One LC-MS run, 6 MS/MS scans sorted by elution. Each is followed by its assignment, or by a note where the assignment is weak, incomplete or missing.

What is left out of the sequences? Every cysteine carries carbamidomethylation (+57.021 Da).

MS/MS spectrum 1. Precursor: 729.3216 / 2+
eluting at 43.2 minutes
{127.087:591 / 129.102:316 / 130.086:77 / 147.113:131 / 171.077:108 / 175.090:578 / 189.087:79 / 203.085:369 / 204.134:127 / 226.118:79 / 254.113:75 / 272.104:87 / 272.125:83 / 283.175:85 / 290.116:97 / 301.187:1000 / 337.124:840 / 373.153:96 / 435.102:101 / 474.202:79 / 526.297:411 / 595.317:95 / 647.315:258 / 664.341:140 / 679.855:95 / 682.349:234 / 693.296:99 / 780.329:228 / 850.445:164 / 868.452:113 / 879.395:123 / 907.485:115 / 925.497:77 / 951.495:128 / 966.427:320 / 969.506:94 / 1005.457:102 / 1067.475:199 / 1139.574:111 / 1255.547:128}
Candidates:
1) AMSTTSVSS(+79.97)PQPGK (0.98)
Chemical formula: C56H97N16O25PS
Calculated mass: 1456.6269 Da
From protein: Drebrin-like protein (DBNL, A0A1D5QI72)
Species: Macaca mulatta
Order not fixed by the main ion series: A1-M2, P10-Q11
Labelled peaks:
y3	301.187
a2	175.090
y5	526.297
b2	203.085
y9	966.427
y1-H2O	129.102
y7-H3PO4	682.349
y7	780.329
y10	1067.475
y1	147.113
y12	1255.547
y2	204.134
y8	879.395
y9-H3PO4	868.452
internal-ST-H2O	171.077
y6	693.296
b3	290.116
b4-H2O	373.153
y6-H3PO4	595.317
y10-H3PO4	969.506
b3-H2O	272.104
y3-H2O	283.175
internal-PQ	226.118
internal-ST	189.087
b5-H2O	474.202
y1-NH3	130.086

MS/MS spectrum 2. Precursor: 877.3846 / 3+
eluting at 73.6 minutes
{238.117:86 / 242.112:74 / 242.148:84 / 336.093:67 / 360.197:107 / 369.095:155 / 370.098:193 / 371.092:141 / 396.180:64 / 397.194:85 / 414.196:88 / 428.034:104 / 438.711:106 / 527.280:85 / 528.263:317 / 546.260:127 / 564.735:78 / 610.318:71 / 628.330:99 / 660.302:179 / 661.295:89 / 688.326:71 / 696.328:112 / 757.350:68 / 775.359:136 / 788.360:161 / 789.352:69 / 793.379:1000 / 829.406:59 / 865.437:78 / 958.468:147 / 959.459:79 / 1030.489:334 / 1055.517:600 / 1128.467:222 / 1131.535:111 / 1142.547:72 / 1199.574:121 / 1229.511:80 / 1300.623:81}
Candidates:
1) LQSTEFS(+79.97)PSGSETGSPGLQNGEGQR (0.45)
2) LQS(+79.97)TEFSPSGSETGSPGLQNGEGQR (0.20)
3) LQSTEFSPSGS(+79.97)ETGSPGLQNGEGQR (0.15)
4) LQST(+79.97)EFSPSGSETGSPGLQNGEGQR (0.10)
From protein: Dematin (DMTN, I0FPW9)
Species: Macaca mulatta
Labelled peaks for the leading candidate:
y10	1055.517
y10^2	528.263
y6	660.302
y7	788.360
y9	958.468
b7-H3PO4	775.359
y5	546.260
y12	1199.574
y3	360.197
b2	242.148
y13	1300.623
internal-PSG	242.112
y11	1142.547
b6-H2O	688.326

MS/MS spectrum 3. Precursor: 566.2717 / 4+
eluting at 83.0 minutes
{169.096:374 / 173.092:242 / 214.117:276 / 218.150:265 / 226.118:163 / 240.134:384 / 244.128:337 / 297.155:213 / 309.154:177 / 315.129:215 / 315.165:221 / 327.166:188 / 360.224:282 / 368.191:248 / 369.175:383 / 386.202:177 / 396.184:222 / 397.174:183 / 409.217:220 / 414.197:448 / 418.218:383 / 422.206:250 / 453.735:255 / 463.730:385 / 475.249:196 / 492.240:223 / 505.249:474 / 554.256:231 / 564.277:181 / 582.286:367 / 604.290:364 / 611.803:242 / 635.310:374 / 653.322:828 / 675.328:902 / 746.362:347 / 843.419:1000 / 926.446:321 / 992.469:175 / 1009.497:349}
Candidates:
1) QADVPAAVTAAAATT(+79.97)PAAEDAAAK (0.55)
2) QADVPAAVT(+79.97)AAAATTPAAEDAAAK (0.40)
Labelled peaks for the leading candidate:
y9	843.419
y7	675.328
b7	653.322
b4	414.197
y10-H3PO4^2	463.730
internal-PAA	240.134
internal-PAAE	369.175
internal-PA	169.096
b7-H2O	635.310
b6	582.286
y6	604.290
y8	746.362
internal-TAA	244.128
y10-H3PO4	926.446
y4	360.224
internal-AAA	214.117
y2	218.150
internal-TA	173.092
b4-H2O	396.184
internal-TAAA	315.165
b3	315.129
y5	475.249
b4-NH3	397.174
b6-H2O	564.277
a4	386.202
internal-TAA-H2O	226.118

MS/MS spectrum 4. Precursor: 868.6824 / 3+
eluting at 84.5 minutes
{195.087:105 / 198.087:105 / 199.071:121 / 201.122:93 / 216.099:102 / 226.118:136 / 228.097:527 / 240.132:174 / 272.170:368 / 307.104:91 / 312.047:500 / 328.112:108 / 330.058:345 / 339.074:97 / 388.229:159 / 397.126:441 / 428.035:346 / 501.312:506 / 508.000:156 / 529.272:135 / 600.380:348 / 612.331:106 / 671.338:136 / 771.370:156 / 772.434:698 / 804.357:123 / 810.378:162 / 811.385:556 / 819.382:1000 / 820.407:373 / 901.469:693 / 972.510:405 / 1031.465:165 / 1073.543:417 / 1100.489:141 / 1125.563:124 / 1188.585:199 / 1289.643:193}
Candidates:
1) S(+79.97)ASTES(+79.97)GFHNHTDTAEGDVLAAAR (0.30)
2) SAS(+79.97)TES(+79.97)GFHNHTDTAEGDVLAAAR (0.25)
3) S(+79.97)AST(+79.97)ESGFHNHTDTAEGDVLAAAR (0.10)
4) SAS(+79.97)T(+79.97)ESGFHNHTDTAEGDVLAAAR (0.05)
Labelled peaks for the leading candidate:
y8	772.434
y9	901.469
b3-H3PO4	228.097
y5	501.312
y11	1073.543
y10	972.510
y6	600.380
y12	1188.585
y13	1289.643
y4	388.229

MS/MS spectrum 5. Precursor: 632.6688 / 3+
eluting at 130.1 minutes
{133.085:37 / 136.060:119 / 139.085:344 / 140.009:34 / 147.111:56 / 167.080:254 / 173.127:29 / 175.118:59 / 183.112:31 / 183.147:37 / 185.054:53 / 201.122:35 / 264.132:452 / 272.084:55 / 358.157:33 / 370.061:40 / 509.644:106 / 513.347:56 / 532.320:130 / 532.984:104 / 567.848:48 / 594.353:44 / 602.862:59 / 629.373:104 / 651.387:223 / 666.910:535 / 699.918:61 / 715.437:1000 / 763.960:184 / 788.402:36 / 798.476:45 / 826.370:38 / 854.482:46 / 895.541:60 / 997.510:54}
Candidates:
1) SDS(+79.97)PPAPLRPWVPLRK (0.70)
2) S(+79.97)DSPPAPLRPWVPLRK (0.20)
Labelled peaks for the leading candidate:
y12^2	715.437
y11^2	666.910
y13^2	763.960
y13^3	509.644
y7	895.541
y1	147.111
y4	513.347
b3-H3PO4	272.084
b2-H2O	185.054
y14-H3PO4^2	798.476
b3	370.061

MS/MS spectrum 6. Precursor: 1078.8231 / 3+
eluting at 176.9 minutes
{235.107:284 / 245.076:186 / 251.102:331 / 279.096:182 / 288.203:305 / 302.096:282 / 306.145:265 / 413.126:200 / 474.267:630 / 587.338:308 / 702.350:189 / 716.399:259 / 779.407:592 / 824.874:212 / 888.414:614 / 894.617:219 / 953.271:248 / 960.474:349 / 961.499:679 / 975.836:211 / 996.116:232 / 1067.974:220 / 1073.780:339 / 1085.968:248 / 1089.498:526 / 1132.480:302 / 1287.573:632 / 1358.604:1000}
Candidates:
1) IAESHLQSISNLNENQAS(+79.97)EEEDELGELR (0.90)
Chemical formula: C129H209N38O57P
Calculated mass: 3233.4361 Da
Order not fixed by the main ion series: I1-Q7, S8-E19, E21-D22, E23-L24, G25-E26, L27-R28
Labelled peaks:
y12-H3PO4	1358.604
b9-H2O	961.499
y11-H3PO4	1287.573
y4	474.267
b7	779.407
y9	1089.498
y8	960.474
y2	288.203
y6	716.399
internal-ED	245.076

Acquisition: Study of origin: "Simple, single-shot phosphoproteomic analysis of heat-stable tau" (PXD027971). The study covers Macaca mulatta and Rattus norvegicus. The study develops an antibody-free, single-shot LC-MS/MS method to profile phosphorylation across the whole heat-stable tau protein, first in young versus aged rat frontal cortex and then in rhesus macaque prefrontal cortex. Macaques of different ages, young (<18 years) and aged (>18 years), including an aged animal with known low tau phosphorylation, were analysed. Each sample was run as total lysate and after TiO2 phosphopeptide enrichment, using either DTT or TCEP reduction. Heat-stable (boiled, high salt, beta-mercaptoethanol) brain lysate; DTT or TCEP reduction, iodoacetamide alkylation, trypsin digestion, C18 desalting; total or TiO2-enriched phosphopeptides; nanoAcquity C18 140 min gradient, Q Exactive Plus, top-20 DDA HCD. Recorded for this sample: material: dorsolateral prefrontal cortex; time: 25.3 years of age; age group: aged; extract: heat-stable fraction, TiO2 phosphopeptide enrichment. Proteolysis: trypsin.